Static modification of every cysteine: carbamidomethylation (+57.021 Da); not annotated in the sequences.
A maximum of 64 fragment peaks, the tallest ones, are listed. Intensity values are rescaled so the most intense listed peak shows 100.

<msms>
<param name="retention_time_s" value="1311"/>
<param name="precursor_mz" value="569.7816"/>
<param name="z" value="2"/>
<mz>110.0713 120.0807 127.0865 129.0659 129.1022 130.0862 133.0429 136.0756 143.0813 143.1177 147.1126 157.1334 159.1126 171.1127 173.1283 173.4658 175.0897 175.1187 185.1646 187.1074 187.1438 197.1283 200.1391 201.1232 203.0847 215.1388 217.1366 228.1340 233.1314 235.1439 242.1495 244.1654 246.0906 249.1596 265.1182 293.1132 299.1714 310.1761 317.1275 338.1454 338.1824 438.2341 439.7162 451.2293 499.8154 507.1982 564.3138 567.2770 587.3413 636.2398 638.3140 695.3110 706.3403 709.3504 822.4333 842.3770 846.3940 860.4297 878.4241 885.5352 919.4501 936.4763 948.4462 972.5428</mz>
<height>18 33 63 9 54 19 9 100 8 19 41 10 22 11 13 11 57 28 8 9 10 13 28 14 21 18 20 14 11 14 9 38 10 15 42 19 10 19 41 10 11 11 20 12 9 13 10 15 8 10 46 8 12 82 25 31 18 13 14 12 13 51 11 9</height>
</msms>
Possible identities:
* AMNLAAEQYK, probability 0.99
Modifications: none | Matched intensity: 44% | Bond coverage: 8 of 9 | Neutral mass: 1137.549 Da | Stretches of unproven order: A1-M2
Peaks accounted for: 147.1126 (y1), 310.1761 (y2), 438.2341 (y3), 567.2770 (y4), 638.3140 (y5), 709.3504 (y6), 822.4333 (y7), 936.4763 (y8), 203.0847 (b2), 317.1275 (b3), 129.1022 (y1-18), 130.0862 (y1-17), 919.4501 (y8-17), 175.0897 (a2), 299.1714 (NLA internal), 136.0756 (imm(Y))

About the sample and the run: The protease used was trypsin. Run on Orbitrap Fusion, fragmented with HCD.